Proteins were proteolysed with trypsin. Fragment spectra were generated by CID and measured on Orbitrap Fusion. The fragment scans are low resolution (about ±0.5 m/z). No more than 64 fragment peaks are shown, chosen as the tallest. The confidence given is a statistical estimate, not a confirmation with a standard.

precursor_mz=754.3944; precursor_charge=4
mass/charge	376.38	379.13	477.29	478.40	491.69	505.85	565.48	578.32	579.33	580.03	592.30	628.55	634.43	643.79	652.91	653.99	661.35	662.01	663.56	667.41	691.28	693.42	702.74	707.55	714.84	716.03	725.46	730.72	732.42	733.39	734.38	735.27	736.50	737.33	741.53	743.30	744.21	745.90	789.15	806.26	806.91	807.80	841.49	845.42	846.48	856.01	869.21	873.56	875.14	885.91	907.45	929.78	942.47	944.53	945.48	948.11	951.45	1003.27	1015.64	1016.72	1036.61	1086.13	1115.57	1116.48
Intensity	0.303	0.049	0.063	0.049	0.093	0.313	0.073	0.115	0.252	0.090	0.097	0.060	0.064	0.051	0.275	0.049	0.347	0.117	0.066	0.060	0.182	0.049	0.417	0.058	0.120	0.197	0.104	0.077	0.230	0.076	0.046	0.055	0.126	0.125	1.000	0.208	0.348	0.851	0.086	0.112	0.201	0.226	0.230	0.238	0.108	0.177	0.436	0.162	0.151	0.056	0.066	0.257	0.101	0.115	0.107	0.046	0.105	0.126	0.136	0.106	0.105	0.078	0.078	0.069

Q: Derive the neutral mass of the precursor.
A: It is 3013.548 Da, since (m/z − 1.00728) × 4 gives that value.

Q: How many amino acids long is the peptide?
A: It contains 24 residues.

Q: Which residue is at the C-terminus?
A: Arginine, i.e. R.

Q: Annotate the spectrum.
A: {"b7++": 505.85, "b8++": 579.33, "b9++": 652.91, "y4": 661.35, "b10++": 702.74, "y12++": 707.55, "y5": 732.42, "y5 M+1": 733.39, "b5-NH3": 741.53, "y6": 845.42, "y6 M+1": 846.48, "y15++": 856.01, "b6": 873.56, "b14++": 907.45, "y16++": 929.78, "y7": 944.53, "y17++": 1003.27, "y8": 1015.64, "y8 M+1": 1016.72}

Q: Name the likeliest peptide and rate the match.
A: (+229.16)-NMILGDHFFVTPPDSVAVIAHYWR (confidence 99%)